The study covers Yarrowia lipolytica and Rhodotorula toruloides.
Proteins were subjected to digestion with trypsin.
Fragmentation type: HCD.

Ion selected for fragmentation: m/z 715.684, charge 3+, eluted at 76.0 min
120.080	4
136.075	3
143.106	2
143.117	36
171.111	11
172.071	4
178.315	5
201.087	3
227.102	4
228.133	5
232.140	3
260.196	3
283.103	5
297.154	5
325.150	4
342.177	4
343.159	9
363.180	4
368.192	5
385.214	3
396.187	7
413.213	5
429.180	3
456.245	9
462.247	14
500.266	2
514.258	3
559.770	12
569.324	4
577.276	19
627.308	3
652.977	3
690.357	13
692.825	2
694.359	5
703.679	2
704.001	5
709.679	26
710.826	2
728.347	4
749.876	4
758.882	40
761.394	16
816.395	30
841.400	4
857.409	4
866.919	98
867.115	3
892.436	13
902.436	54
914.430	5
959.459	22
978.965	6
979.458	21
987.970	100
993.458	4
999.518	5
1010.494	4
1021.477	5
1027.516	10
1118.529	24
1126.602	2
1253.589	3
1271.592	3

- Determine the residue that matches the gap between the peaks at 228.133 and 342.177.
  For a gap of 114.044, the match is asparagine (N), with residue mass 114.043.

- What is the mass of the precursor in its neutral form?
  By the relation M = (m/z − 1.00728) × 3, M is 2144.030 Da.

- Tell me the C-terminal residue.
  Arginine [R].

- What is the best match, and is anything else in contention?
  GLGNATDERIPEMALDVMGR
Confidence: 99%

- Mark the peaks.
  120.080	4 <none>
136.075	3 <none>
143.106	2 <none>
143.117	36 <a2>
171.111	11 <b2>
172.071	4 <int(GN)>
178.315	5 <none>
201.087	3 <none>
227.102	4 <int(PE)>
228.133	5 <b3>
232.140	3 <y2>
260.196	3 <none>
283.103	5 <none>
297.154	5 <none>
325.150	4 <b4-17>
342.177	4 <b4>
343.159	9 <none>
363.180	4 <y3>
368.192	5 <none>
385.214	3 <none>
396.187	7 <b5-17>
413.213	5 <b5>
429.180	3 <int(PEMA)>
456.245	9 <none>
462.247	14 <y4>
500.266	2 <none>
514.258	3 <b6>
559.770	12 <y10^2+>
569.324	4 <none>
577.276	19 <y5>
627.308	3 <b12^2+>
652.977	3 <none>
690.357	13 <y6>
692.825	2 <b13^2+>
694.359	5 <y12^2+>
703.679	2 <none>
704.001	5 <none>
709.679	26 <precursor-18^3+>
710.826	2 <none>
728.347	4 <b14^2+>
749.876	4 <y13-18^2+>
758.882	40 <y13^2+>
761.394	16 <y7>
816.395	30 <y14^2+>
841.400	4 <none>
857.409	4 <none>
866.919	98 <y15^2+>
867.115	3 <none>
892.436	13 <y8>
902.436	54 <y16^2+>
914.430	5 <b9>
959.459	22 <y17^2+>
978.965	6 <y18-18^2+>
979.458	21 <y18-17^2+>
987.970	100 <y18^2+>
993.458	4 <none>
999.518	5 <a10>
1010.494	4 <b10-17>
1021.477	5 <y9>
1027.516	10 <b10>
1118.529	24 <y10>
1126.602	2 <none>
1253.589	3 <none>
1271.592	3 <none>

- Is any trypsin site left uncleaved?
  The missed-cleavage count is 1, with no cut after R9.

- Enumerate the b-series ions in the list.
  b2, b3, b4, b5, b6, b9, b10, b12, b13 and b14.

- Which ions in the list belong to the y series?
  y2, y3, y4, y5, y6, y7, y8, y9, y10, y12, y13, y14, y15, y16, y17 and y18.